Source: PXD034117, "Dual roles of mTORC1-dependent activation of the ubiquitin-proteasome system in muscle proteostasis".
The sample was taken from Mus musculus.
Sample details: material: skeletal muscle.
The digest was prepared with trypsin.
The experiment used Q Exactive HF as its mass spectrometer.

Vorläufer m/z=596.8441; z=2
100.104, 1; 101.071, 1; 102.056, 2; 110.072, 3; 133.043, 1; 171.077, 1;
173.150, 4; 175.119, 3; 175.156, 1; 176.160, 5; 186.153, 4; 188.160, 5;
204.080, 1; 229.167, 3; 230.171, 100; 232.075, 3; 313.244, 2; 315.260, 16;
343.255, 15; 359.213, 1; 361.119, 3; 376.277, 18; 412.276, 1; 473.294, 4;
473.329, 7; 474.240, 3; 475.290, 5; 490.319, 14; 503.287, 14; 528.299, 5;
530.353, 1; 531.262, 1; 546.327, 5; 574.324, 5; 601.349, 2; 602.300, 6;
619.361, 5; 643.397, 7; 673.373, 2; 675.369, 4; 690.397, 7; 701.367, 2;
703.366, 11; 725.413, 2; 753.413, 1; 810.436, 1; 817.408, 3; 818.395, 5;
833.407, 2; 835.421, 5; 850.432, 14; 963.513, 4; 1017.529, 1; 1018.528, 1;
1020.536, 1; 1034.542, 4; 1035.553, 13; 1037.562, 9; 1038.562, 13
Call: (tmt)-LC(cam)AEGGK(tmt)
Confidence in the match: 40%
Runners-up: (tmt)-C(cam)LAEGGK(tmt) [35%]
Two adjacent residues could be the other way round.
Neutral mass: 1191.674 Da
Peak identities, taking the likeliest candidate: 376.277 (y1), 490.319 (y3), 619.361 (y4), 690.397 (y5), 850.432 (y6), 343.255 (b1), 503.287 (b2), 574.324 (b3), 703.366 (b4), 817.408 (b6), 473.294 (y3-NH3), 601.349 (y4-H2O), 673.373 (y5-NH3), 833.407 (y6-NH3), 315.260 (a1), 475.290 (a2), 546.327 (a3), 675.369 (a4), 361.119 (internal C(cam)AE), 102.056 (imm(E)), 133.043 (imm(C(cam))), 230.171 (whole tag)